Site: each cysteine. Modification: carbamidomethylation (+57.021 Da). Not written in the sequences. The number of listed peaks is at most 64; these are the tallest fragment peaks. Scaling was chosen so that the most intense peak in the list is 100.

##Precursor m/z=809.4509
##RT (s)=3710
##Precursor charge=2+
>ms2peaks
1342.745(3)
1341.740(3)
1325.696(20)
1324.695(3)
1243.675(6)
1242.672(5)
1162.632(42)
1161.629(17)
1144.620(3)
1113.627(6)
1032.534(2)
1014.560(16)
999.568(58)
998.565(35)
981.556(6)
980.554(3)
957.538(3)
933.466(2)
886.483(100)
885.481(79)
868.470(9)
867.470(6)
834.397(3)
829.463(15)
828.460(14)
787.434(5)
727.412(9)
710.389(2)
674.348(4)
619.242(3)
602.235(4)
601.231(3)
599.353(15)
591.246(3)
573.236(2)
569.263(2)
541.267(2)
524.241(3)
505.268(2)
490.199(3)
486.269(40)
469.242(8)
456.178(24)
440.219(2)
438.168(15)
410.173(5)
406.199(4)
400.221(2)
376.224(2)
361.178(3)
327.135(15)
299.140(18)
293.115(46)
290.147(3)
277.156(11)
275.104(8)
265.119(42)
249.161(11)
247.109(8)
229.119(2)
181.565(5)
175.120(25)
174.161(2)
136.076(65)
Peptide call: YLVEVGK[Acetyl]IEEAK[Acetyl]R
ID confidence: more likely than not
Alternative assignments: nothing close
Measured neutral mass: 1616.887 Da
Assigned peaks: 136.076 (Imm-Y); 175.120 (y1); 249.161 (a2); 277.156 (b2); 376.224 (b3); 505.268 (b4); 674.348 (y5); 787.434 (y6); 957.538 (y7); 1014.560 (y8); 1113.627 (y9); 1242.672 (y10); 1243.675 (y10 iso1); 1341.740 (y11); 1342.745 (y11 iso1)

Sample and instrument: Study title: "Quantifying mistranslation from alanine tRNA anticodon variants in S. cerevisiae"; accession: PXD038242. The sample is from Saccharomyces cerevisiae. The sample: material: cells; medium: medium lacking leucine and uracil. The sample was digested using trypsin. Instrument: Orbitrap Eclipse, HCD.